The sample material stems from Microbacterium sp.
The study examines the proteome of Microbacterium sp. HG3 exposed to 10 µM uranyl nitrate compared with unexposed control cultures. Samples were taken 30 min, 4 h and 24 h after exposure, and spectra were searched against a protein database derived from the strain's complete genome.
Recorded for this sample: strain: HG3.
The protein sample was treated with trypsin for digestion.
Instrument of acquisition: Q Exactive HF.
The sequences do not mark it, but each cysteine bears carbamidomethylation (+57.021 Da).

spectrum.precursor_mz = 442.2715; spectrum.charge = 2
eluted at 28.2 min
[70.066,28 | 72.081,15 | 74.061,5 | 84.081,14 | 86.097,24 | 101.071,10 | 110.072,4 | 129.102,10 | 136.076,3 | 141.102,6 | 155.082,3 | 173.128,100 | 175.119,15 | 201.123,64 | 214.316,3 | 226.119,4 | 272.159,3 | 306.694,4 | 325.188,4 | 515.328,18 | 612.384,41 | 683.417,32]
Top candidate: TVAPGAVLR
Certainty: almost certain
Formula: C39H70N12O11
Calculated monoisotopic mass: 882.5287 Da
Precursor error: -0.3 ppm
Intensity explained: 88%
Bond coverage: 4 of 8
Order not fixed by the main ion series: T1-V2, G5-L8
Fragment matches: 70.07: Imm-P, 72.08: Imm-V, 74.06: a1, 86.10: Imm-L/I, 155.08: int. PG, 173.13: a2, 175.12: y1, 201.12: b2, 226.12: int. APG, 272.16: b3, 306.69: y6^2, 325.19: int. VAPG, 515.33: y5, 612.38: y6, 683.42: y7